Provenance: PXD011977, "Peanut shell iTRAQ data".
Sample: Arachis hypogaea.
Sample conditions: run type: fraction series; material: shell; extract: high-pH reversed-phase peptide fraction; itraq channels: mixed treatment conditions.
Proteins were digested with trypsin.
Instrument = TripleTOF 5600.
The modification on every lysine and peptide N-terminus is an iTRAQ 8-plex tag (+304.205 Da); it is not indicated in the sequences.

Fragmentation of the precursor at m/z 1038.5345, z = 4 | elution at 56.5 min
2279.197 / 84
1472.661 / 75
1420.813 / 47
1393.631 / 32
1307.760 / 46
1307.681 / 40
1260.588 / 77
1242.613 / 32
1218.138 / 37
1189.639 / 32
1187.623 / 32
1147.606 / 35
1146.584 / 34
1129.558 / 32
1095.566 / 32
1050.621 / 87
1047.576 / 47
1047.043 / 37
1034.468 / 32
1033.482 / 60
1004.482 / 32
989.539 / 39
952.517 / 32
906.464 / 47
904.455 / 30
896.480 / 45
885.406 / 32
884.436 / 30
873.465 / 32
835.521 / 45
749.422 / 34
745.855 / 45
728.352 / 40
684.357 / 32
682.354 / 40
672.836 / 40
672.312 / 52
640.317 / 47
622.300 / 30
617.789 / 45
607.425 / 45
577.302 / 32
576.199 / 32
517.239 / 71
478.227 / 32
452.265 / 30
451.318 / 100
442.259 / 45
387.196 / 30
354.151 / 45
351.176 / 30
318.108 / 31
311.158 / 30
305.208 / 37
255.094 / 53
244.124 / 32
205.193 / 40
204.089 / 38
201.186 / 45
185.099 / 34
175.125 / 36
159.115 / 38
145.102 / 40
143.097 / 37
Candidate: HGEFEELNTEILGVSVDSVFSHLAWVQTDRK, probability 99%
Modifications: only the fixed ones
Elemental formula: C172[13C]14H288N48[15N]2O57
Matched intensity: 34%
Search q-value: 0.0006
Neutral mass: 4150.109 Da
Peak identities: y1 at 451.318; b6(2+) at 517.239; y2 at 607.425; b8-17(2+) at 622.300; b10(2+) at 745.855; y12(2+) at 896.480; b5 at 904.455; y14(2+) at 989.539; b6 at 1033.482; y15(2+) at 1047.043; y6 at 1050.621; b7 at 1146.584; y18(2+) at 1189.639; y19(2+) at 1218.138; b8-18 at 1242.613; y8 at 1307.760; y9 at 1420.813; y17 at 2279.197